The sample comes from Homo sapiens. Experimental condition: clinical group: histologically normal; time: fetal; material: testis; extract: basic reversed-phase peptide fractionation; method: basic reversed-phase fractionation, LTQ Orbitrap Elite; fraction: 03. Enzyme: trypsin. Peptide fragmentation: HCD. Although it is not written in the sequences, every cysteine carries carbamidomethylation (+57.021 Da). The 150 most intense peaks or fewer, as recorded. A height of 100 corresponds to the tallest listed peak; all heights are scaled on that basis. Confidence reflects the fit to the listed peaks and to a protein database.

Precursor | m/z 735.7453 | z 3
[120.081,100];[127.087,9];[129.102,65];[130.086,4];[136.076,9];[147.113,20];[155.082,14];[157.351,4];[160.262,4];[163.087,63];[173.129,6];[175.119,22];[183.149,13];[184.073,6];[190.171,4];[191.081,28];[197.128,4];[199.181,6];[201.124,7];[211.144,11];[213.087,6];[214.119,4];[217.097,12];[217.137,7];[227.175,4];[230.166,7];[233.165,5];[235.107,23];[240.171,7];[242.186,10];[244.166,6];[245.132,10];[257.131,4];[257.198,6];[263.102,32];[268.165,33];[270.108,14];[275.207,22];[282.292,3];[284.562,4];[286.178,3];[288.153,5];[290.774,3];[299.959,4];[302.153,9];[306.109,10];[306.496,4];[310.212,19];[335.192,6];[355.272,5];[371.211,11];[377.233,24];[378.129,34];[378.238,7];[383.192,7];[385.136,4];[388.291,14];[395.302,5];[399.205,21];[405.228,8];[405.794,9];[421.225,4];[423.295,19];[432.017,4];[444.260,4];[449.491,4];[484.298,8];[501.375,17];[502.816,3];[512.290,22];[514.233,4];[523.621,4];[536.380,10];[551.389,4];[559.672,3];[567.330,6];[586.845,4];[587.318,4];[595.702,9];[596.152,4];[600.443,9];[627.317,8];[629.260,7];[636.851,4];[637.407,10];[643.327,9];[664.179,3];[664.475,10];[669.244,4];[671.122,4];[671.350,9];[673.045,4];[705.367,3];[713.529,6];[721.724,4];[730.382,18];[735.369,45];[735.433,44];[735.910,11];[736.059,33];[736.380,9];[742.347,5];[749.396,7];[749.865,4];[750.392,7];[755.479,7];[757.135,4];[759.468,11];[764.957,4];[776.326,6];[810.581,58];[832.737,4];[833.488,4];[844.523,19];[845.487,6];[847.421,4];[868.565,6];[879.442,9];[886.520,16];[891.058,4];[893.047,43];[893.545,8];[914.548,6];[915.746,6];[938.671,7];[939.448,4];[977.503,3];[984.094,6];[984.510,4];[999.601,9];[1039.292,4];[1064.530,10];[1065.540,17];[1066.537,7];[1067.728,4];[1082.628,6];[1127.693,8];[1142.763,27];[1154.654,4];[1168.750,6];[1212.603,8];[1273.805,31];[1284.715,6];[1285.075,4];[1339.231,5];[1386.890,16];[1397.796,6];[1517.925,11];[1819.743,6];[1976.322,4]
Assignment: (carb)-FDDPGLMLMGFKPLVLLKK
Match probability: 0.99
Modified residues: carbamylation on the N-terminus
Theoretical neutral mass: 2204.2101 Da
Share of listed intensity explained: 48%
Bonds covered: 16 of 18
Protein match: X-ray repair cross-complementing protein 6 (XRCC6, P12956)
Protein positions: 340-358
Observed mass: 2204.214 Da
Residues whose order the peaks leave open: G5-L6, G10-F11
Peak assignments:
120.081: imm. F
129.102: y1-H2O
130.086: y1-NH3
147.113: y1
163.087: a1
191.081: b1
257.198: y2-H2O
268.165: int(PGL)
270.108: int(DPG)
275.207: y2
302.153: int(GLM)
306.109: b2
310.212: int(PLV)
355.272: int(LLK)
383.192: int(DPGL)
385.136: int(DDPG)
388.291: y3
399.205: int(PGLM)
405.794: y7(2+)
423.295: int(PLVL)
501.375: y4
512.290: int(PGLML)
536.380: int(PLVLL)
595.702: y16(3+)
600.443: y5
637.407: y11(2+)
643.327: int(PGLMLM)
664.475: int(PLVLLK)
713.529: y6
759.468: y13(2+)
810.581: y7
844.523: y15(2+)
893.047: y16(2+)
893.545: y16(2+)+i
938.671: y8
1142.763: y10
1273.805: y11
1386.890: y12
1517.925: y13